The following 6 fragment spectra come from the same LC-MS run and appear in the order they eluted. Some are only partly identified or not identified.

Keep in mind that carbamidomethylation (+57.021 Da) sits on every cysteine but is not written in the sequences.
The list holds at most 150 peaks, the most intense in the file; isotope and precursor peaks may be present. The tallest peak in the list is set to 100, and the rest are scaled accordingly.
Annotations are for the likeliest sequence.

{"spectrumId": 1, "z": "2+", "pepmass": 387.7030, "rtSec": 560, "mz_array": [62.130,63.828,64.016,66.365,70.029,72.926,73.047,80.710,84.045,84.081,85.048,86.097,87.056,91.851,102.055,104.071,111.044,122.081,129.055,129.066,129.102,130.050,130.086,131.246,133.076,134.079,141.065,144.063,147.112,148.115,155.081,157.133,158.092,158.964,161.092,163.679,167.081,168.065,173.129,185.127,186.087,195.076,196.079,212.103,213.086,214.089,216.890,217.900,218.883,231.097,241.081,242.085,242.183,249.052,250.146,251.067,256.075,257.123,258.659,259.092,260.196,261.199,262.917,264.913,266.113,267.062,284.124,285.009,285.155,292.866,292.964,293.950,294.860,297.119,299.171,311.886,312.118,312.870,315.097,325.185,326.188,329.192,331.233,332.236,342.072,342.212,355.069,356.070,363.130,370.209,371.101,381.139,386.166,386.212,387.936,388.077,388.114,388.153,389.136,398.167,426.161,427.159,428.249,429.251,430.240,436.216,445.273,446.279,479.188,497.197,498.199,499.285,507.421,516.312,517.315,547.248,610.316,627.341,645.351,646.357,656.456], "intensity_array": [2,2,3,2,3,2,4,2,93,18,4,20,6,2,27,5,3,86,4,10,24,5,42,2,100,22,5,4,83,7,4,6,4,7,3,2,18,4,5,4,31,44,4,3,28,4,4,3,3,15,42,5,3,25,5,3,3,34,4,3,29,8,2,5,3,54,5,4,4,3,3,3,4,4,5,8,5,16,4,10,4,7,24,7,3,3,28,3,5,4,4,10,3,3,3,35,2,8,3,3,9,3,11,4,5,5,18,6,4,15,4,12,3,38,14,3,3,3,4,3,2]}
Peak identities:
- imm E-18, 84.045
- imm K-17, 84.081
- imm E-18+i, 85.048
- imm L/I, 86.097
- imm N, 87.056
- a1, 102.055
- y1-18, 129.102
- y1-17, 130.086
- y1, 147.112
- y1+i, 148.115
- a2, 231.097
- b2-18, 241.081
- b2-18+i, 242.085
- y2-18, 242.183
- y5-17^2, 250.146
- internal ANA, 257.123
- y5^2, 258.659
- b2, 259.092
- y2, 260.196
- y2+i, 261.199
- internal NAI, 299.171
- b3-18, 312.118
- y3, 331.233
- y3+i, 332.236
- internal ANAI, 370.209
- internal EANA, 386.166
- b4-18, 426.161
- y4-17, 428.249
- y4-17+i, 429.251
- y4, 445.273
- y4+i, 446.279
- b5-18, 497.197
- b5-18+i, 498.199
- y5-17, 499.285
- y5, 516.312
- y5+i, 517.315
- y6-18, 627.341
- y6, 645.351
Proposed peptide: EEANAIK
Certainty: 0.99
Theoretical neutral mass: 773.3919 Da
Precursor error: -0.6 ppm
Protein: Secretogranin-3 (Scg3, P47867)
Species: Mus musculus
Residues the ladder does not order: none

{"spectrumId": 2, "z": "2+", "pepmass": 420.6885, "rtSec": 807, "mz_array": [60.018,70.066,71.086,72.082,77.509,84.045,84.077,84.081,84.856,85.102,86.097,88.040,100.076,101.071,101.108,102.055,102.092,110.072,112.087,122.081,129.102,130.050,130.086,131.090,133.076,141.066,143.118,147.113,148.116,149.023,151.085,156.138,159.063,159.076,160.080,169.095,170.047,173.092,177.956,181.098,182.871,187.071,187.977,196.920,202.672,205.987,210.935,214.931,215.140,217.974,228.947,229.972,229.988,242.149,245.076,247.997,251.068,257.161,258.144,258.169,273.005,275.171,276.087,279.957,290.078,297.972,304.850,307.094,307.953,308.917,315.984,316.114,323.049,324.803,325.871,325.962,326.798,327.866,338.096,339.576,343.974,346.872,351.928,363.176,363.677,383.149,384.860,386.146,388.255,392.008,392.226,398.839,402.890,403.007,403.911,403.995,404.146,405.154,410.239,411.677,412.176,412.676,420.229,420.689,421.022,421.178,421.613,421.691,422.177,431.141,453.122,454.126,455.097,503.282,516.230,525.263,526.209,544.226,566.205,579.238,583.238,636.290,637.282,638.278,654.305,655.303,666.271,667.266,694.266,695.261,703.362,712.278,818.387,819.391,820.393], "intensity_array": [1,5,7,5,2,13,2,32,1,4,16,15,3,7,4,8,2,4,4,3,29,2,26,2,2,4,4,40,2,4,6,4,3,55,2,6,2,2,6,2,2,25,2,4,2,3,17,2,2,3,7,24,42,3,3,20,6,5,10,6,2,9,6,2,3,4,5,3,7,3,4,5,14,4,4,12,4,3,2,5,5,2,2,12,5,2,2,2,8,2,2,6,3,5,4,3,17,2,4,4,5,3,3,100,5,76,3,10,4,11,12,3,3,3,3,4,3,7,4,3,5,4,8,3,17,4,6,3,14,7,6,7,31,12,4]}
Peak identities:
- imm E-18, 84.045
- imm K-17, 84.081
- imm L/I, 86.097
- a1, 88.040
- imm Q, 101.071
- imm K, 101.108
- imm E, 102.055
- y1-18, 129.102
- y1-17, 130.086
- y1-17+i, 131.090
- y1, 147.113
- y1+i, 148.116
- a2, 159.076
- a2+i, 160.080
- b2, 187.071
- y2-18, 257.161
- y2-17, 258.144
- y2, 275.171
- b3, 316.114
- internal AED(na), 338.096
- y6^2, 363.176
- y6^2+i, 363.677
- y3, 388.255
- precursor-17^2, 412.176
- precursor-17^2+i, 412.676
- precursor^2, 420.689
- b4, 453.122
- b4+i, 454.126
- y4, 525.263
- b5, 566.205
- y5-18, 636.290
- y5-17, 637.282
- y5, 654.305
- y5+i, 655.303
- a6, 666.271
- b6, 694.266
Proposed peptide: DAEDLQK, carrying a sodium ion in place of a proton (+21.982 Da) at an undetermined site
Certainty: 0.90
Protein: Apolipoprotein E (Apoe, P08226)
Species: Mus musculus

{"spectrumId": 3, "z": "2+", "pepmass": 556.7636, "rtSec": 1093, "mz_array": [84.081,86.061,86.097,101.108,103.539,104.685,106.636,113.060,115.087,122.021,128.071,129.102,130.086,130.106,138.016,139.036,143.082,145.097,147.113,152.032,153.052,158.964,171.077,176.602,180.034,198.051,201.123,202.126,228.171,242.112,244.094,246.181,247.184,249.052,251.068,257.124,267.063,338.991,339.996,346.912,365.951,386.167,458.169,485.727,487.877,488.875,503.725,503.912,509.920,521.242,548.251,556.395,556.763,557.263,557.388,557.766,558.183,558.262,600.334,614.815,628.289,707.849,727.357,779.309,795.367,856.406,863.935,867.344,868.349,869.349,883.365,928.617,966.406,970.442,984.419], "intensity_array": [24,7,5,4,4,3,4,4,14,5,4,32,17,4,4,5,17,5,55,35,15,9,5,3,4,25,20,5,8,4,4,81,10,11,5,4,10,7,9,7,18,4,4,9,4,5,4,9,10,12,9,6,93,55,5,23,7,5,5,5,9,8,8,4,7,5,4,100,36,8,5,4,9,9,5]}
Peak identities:
- imm K-17, 84.081
- imm K, 101.108
- a2, 115.087
- y1-18, 129.102
- y1-17, 130.086
- y1-18+i, 130.106
- b2, 143.082
- y1, 147.113
- y2-18, 228.171
- internal NE, 244.094
- y2, 246.181
- y2+i, 247.184
- b3, 257.124
- b4, 386.167
- y9^2, 485.727
- y10^2, 521.242
- precursor-17^2, 548.251
- precursor^2, 556.763
- precursor^2+i, 557.263
- precursor^2+2i, 557.766
- precursor^2+3i, 558.262
- y6, 628.289
- y7, 727.357
- y8, 856.406
- b9, 867.344
- b9+i, 868.349
- b9+2i, 869.349
- b10, 966.406
- y9, 970.442
Proposed peptide: AANEVSSADVK plus a sodium ion in place of a proton (+21.982 Da), site not determined
Certainty: 0.90
Protein: Limbic system-associated membrane protein (Lsamp, Q8BLK3)
Species: Mus musculus

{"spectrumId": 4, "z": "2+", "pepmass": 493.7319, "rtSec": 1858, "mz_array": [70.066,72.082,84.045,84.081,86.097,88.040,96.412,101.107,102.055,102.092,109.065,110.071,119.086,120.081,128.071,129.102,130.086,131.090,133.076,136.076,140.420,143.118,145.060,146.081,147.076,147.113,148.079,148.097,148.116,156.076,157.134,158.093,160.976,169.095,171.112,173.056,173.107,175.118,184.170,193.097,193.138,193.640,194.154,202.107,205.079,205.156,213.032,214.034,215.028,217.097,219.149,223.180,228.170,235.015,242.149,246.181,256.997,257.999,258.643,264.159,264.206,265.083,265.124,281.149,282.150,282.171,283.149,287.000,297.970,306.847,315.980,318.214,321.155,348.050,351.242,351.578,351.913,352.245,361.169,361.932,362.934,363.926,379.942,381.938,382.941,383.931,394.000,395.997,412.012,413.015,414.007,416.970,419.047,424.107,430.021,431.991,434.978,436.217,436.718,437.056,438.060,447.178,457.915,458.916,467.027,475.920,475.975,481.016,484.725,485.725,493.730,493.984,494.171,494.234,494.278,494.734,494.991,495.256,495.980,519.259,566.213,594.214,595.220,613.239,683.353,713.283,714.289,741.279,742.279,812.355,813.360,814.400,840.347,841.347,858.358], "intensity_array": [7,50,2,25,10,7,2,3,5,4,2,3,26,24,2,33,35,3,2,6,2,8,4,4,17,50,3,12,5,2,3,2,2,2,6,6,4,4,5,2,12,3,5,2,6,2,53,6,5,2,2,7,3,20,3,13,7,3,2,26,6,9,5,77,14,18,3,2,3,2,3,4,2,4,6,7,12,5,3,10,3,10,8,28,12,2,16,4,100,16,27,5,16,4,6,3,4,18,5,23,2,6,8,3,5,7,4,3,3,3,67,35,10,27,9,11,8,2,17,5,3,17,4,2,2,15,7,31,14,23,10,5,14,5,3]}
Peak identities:
- imm V, 72.082
- imm K-17, 84.081
- a1, 88.040
- imm K, 101.107
- imm F, 120.081
- y1-18, 129.102
- y1-17, 130.086
- y1-17+i, 131.090
- a2, 145.060
- y1, 147.113
- y1+i, 148.116
- b2, 173.056
- y2-18, 228.170
- y2, 246.181
- b5, 424.107
- y9^2, 436.217
- y9^2+i, 436.718
- precursor-18^2, 484.725
- precursor^2, 493.730
- precursor^2+i, 494.234
- precursor^2+2i, 494.734
- a7, 566.213
- b7, 594.214
- b7+i, 595.220
- a8, 713.283
- a8+i, 714.289
- b8, 741.279
- b8+i, 742.279
- a9, 812.355
- a9+i, 813.360
- y8, 814.400
- b9, 840.347
- b9+i, 841.347
Proposed peptide: DGGGDVAFVK, carrying a sodium ion in place of a proton (+21.982 Da) at an undetermined site
Certainty: 0.90

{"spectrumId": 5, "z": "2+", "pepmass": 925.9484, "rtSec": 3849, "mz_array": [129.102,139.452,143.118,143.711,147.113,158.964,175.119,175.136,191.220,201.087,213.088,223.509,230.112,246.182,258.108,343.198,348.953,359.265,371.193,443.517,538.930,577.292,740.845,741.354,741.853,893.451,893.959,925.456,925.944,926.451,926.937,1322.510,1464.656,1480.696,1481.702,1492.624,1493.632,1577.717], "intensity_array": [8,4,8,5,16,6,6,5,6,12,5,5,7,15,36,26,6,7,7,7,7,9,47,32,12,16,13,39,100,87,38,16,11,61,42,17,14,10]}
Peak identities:
- y1-18, 129.102
- y1, 147.113
- b2, 201.087
- a3, 230.112
- y2, 246.182
- b3, 258.108
- a4, 343.198
- y3, 359.265
- b4, 371.193
- y12^2, 740.845
- y12^2+i, 741.354
- y12^2+2i, 741.853
- precursor^2, 925.944
- precursor^2+i, 926.451
- b11, 1322.510
- y12, 1480.696
- y12+i, 1481.702
- b13, 1492.624
- b13+i, 1493.632
Proposed peptide: AEGIPEFYDYDVALVK and a sodium ion in place of a proton (+21.982 Da), position not fixed by the fragments
Certainty: 0.40

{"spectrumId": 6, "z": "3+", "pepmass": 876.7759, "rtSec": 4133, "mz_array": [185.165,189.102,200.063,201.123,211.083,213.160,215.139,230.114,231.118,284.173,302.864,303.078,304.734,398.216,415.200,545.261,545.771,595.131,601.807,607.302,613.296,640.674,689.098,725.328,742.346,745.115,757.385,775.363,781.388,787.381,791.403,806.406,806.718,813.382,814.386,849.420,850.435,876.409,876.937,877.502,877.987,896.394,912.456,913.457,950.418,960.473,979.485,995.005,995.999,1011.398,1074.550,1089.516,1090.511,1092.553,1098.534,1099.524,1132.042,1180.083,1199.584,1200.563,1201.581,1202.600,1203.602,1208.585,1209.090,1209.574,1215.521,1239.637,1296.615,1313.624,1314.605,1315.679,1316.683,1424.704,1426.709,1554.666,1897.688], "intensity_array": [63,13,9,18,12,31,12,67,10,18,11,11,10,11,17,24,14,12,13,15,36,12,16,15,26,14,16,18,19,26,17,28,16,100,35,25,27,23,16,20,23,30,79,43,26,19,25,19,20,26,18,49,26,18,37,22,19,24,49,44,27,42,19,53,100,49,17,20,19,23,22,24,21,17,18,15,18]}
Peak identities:
- a2, 185.165
- b2, 213.160
- internal SAA, 230.114
- internal SAA+i, 231.118
- y2, 284.173
- y3, 398.216
- y5, 613.296
- y6-17, 725.328
- y6, 742.346
- y7, 813.382
- y7+i, 814.386
- y8, 912.456
- y8+i, 913.457
- y17^2, 995.005
- b11, 1089.516
- b11+i, 1090.511
- y9, 1098.534
- y21^2, 1180.083
- y10, 1199.584
- b12, 1202.600
- b12+i, 1203.602
- y22^2, 1208.585
- y22^2+i, 1209.090
- y11-17, 1296.615
- y11, 1313.624
- b13, 1315.679
- b13+i, 1316.683
- y12, 1426.709
Proposed peptide: VLGPDSAANLELINTWVAENTNHK, carrying a sodium ion in place of a proton (+21.982 Da) at an undetermined site
Certainty: 0.90
Protein: Plasma protease C1 inhibitor (Serping1, P97290)
Species: Mus musculus

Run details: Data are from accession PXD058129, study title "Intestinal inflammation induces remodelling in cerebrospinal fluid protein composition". The sample derives from Mus musculus. CSF (20 µL) enriched with PreOmics ENRICH-iST kit, trypsin digestion, desalting; EASY-nLC 1000 C18 column, 100 min gradient, Q Exactive data-dependent acquisition, label-free. Sample conditions: material: cerebrospinal fluid; extract: ENRICH-iST bead enrichment. Digested with trypsin. MS/MS acquired on Q Exactive.